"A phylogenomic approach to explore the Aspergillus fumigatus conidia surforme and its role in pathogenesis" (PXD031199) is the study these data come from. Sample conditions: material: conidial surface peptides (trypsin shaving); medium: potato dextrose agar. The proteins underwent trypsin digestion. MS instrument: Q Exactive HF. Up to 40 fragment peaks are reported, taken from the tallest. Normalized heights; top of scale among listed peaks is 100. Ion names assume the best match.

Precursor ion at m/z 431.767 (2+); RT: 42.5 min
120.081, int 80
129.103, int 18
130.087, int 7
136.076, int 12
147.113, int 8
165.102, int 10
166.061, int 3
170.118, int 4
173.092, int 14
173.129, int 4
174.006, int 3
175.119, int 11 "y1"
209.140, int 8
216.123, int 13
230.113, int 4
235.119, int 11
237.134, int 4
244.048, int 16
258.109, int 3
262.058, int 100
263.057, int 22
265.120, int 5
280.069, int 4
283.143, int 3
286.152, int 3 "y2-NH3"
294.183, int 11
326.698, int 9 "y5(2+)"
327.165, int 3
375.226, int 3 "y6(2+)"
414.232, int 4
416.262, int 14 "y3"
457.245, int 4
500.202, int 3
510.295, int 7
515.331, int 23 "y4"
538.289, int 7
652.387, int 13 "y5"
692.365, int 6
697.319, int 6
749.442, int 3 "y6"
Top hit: LPHVIQR
Estimated confidence: weak, 45%
Other contenders: LPHVLQR, weak, 45%; LPHGIVAR, very weak, 10%